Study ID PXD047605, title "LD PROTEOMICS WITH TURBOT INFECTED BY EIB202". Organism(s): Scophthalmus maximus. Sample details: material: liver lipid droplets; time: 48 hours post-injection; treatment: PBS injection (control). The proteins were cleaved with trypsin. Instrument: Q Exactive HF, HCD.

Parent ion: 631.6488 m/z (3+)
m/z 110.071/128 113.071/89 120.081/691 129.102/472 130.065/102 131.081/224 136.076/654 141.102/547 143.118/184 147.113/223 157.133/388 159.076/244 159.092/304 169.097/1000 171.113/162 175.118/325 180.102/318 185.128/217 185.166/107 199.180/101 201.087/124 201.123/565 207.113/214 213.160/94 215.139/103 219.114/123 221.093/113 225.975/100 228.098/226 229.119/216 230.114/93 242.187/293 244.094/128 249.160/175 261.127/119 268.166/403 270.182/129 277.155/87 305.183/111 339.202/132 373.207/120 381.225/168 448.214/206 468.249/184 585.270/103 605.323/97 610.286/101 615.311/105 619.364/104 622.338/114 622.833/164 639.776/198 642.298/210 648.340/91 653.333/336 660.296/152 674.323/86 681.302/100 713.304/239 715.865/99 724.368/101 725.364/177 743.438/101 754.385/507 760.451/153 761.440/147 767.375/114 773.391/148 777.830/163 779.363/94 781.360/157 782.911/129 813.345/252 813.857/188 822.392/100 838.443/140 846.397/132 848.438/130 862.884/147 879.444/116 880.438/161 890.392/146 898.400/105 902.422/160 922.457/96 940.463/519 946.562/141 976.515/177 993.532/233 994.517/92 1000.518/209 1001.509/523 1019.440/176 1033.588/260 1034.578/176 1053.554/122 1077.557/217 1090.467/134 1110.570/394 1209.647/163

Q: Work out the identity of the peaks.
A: {"147.113": "y_1 +K", "381.225": "y_3 +PH", "653.333": "y_6 +GQS", "754.385": "y_7 +T", "940.463": "y_8 +W", "1053.554": "y_9 +L", "1110.570": "y_10 +G", "1209.647": "y_11 +V", "605.323": "y_11²⁺", "159.076": "b_2 +GT", "129.102": "y_1-H2O", "922.457": "y_8-H2O", "228.098": "b_3-H2O", "131.081": "a_2", "270.182": "internal-VGL", "110.071": "imm. H", "120.081": "imm. F", "136.076": "imm. Y", "159.092": "imm. W"}

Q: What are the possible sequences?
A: GTSFAGYVGLWTGQSPHK, probability 99%

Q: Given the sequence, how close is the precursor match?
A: Against the calculated m/z of 631.6478, the error is +1.5 ppm.